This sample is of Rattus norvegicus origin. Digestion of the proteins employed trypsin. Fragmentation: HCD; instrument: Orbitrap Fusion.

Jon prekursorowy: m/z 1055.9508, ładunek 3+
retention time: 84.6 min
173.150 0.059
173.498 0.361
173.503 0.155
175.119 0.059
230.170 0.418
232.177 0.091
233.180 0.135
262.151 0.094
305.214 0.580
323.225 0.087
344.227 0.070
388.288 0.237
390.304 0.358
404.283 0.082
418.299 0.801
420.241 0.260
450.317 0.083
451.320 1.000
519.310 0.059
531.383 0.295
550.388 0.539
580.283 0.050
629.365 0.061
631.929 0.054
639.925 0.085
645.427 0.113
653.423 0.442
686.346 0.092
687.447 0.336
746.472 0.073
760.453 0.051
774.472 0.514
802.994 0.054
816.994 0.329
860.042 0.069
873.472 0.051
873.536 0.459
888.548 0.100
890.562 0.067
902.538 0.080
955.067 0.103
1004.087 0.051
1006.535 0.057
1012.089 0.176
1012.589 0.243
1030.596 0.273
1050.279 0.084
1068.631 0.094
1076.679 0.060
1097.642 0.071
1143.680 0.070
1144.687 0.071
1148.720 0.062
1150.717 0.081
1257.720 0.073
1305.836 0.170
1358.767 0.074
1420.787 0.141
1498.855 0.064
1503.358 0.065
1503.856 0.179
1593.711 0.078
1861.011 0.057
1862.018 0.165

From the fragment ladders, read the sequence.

Neutral mass 3164.831 Da (precursor m/z 1055.9508, 3+).

y series, read from the C-terminus, beginning at water plus a proton (19.018):
y1 451.320: +432.302 = K(+304.21)
y2 550.388: +99.068 = V
y3 687.447: +137.059 = H
y5 902.538: +215.091 = a gap that could be N + T, or Q + S
y? 1030.596: +128.058 = a gap that could be Q, or A + G
y? 1143.680: +113.084 = L/I
y? 1257.720: +114.040 = N
y? 1420.787: +163.067 = Y
y? 1861.011: +440.224 = unidentified residues
Spacing between the final y ion and MH+: 1304.83 = unidentified residues

Starting from a proton (1.007), the b series reads from the N-terminus:
b1 418.299: +417.292 = L/I with the terminal +304.21
b2 531.383: +113.084 = L/I
b3 645.427: +114.044 = N
b4 774.472: +129.045 = E
b5 873.536: +99.064 = V
b6 1305.836: +432.300 = K(+304.21)

Combined: (tmtpro)-LLNEVK(tmtpro)[440.224]YNL[128.058][215.091]HVK(tmtpro). These steps give only the mass of each gap. L stands for leucine or isoleucine, which have the same mass.

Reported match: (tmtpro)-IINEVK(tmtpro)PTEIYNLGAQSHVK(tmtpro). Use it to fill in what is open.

440.224 = PTEI (calculated 440.227)
128.058 = GA (calculated 128.059)
215.091 = QS (calculated 215.091)
Calculated mass 3164.838 Da; observed 3164.831 Da.

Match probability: 0.99
Fragment matches: 305.21 whole tag; 344.23 y3^2; 390.30 a1; 418.30 b1; 451.32 y1; 531.38 b2; 550.39 y2; 629.37 y9^2; 645.43 b3; 653.42 b6^2; 687.45 y3; 746.47 a4; 760.45 internal K(tmtpro)PTE; 774.47 b4; 816.99 b9^2; 873.47 y13-18^2; 873.54 b5; 902.54 y5; 955.07 b11^2; 1012.09 b12^2; 1012.59 y7-18; 1030.60 y7; 1050.28 p-17^3; 1068.63 b13^2; 1143.68 y8; 1144.69 y8 13C; 1257.72 y9; 1305.84 b6; 1420.79 y10; 1861.01 y14